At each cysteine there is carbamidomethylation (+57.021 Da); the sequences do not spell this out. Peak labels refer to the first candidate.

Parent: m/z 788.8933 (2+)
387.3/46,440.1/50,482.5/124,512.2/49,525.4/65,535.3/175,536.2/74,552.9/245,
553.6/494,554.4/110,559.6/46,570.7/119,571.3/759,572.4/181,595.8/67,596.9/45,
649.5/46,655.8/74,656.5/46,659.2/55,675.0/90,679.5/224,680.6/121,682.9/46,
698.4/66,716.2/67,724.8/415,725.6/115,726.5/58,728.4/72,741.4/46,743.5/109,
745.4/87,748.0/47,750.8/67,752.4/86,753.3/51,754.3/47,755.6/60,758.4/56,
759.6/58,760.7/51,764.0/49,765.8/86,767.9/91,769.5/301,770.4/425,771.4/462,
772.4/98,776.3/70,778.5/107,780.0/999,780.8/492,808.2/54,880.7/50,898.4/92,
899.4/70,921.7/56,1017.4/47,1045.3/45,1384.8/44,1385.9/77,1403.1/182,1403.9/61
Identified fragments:
y5 679.5
y7 +LE 921.7
y12++ 724.8
b6 656.5
b7 +L 769.5
b8 +E 898.4
b5-H2O 525.4
b7-NH3 752.4
b8-H2O 880.7
b12-H2O 1384.8
parent-H2O++ 780.0
y5 iso1 680.6
b7-NH3 iso1 753.3
Sequence: EGAERLLEFQNDR
Confidence: 99%
Mass error: +5.0 ppm
Bonds covered: 4 of 12
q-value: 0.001
Observed mass: 1575.772 Da
Residues whose order the peaks leave open: G2-L6, F9-R13

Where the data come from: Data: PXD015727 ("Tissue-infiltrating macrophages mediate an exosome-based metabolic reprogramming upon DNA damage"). Sample species: Mus musculus. Recorded for this sample: run type: fraction series; material: bone marrow-derived macrophage conditioned medium; medium: serum-free medium; time: 24 hours culture; extract: SDS-PAGE gel slices, in-gel trypsin digest. Enzyme: trypsin. Which instrument? LTQ Orbitrap. Low-resolution MS/MS; allow 0.5 m/z on fragment masses.